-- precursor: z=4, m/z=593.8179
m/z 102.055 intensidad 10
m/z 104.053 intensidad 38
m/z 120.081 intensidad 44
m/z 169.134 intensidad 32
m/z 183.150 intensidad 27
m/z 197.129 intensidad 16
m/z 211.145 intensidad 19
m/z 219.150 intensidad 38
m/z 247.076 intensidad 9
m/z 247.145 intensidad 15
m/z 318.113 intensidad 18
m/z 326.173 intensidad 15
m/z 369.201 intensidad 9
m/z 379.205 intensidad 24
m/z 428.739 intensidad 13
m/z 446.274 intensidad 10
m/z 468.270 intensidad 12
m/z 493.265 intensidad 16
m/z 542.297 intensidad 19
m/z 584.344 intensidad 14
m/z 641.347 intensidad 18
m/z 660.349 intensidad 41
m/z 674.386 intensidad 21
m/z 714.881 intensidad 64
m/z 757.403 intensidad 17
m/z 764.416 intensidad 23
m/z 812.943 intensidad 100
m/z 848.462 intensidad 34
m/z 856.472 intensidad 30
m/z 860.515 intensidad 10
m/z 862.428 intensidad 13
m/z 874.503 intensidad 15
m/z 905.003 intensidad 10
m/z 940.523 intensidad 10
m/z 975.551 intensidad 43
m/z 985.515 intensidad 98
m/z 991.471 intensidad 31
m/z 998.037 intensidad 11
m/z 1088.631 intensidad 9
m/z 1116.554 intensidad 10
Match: FVMDALAPVFGDRVWTVVGHR
Match probability: 99%
Modified residues: none
Molecular formula: C110H166N30O27S
Error: +7.0 ppm
Intensity explained: 52%
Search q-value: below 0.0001
Protein match: Bifunctional protein GlmU (glmU, Q728D5)
Taxon: Nitratidesulfovibrio vulgaris
Observed mass: 2371.242 Da
Annotated peaks:
  104.053 imm(M)
  120.081 imm(F)
  169.134 internal PV-CO
  197.129 internal PV
  219.150 a2+
  247.076 internal MD
  247.145 b2+
  318.113 internal MDA
  369.201 y3+
  468.270 y4+
  542.297 y14+++
  641.347 y11++
  714.881 y12++
  764.416 y13++
  812.943 y14++
  848.462 y15++
  905.003 y16++
  940.523 y17++
  998.037 y18++

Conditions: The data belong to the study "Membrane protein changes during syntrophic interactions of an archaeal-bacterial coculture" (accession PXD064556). Species listed for the study: Nitratidesulfovibrio vulgaris str. Hildenborough and Methanococcus maripaludis S2. The sample: material: whole cells; medium: CCMA medium, anaerobic, 37 °C; time: stationary phase. The enzyme used for digestion was trypsin. Instrument: Orbitrap Exploris 480, HCD.